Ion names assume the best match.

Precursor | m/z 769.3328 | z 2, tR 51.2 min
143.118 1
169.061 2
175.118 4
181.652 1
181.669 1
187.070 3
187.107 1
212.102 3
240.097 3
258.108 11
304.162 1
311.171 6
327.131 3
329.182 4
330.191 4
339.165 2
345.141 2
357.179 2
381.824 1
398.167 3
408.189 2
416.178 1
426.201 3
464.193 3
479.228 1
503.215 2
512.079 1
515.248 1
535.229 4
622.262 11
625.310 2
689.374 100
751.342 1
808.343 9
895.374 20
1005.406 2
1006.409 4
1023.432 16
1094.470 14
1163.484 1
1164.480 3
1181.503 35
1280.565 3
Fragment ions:
175.118: y1+ +R
304.162: y2+ +E
464.193: y3+ +C[+57.0215]
535.229: y4+ +A
622.262: y5+ +S
808.343: y6+ +W
895.374: y7+ +S
1023.432: y8+ +Q
1094.470: y9+ +A
1181.503: y10+ +S
1280.565: y11+ +V
187.070: b2+ +EG
258.108: b3+ +A
357.179: b4+ +V
515.248: b6+ +SA
1006.409: y8-NH3+
503.215: y8-H2O++
1163.484: y10-H2O+
1164.480: y10-NH3+
169.061: b2-H2O+
240.097: b3-H2O+
339.165: b4-H2O+
426.201: b5-H2O+
329.182: a4+
187.107: internal-VS
Best match: EGAVSAQSWSAC[+57.0215]ER
Confidence in the match: 90%
Elemental formula: C62H96N20O24S
Precursor mass error: -7.6 ppm
Matched intensity: 55%
Cleavages seen: 12 of 13
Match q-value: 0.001
Taxon: Mycobacterium tuberculosis
Neutral mass: 1536.651 Da
Residues the ladder does not order: E1-G2

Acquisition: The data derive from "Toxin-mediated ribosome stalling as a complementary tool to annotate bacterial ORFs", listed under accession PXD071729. Sample organism: Mycobacterium tuberculosis H37Rv. The protein sample was treated with trypsin for digestion. Mass spectrometer: Orbitrap Eclipse.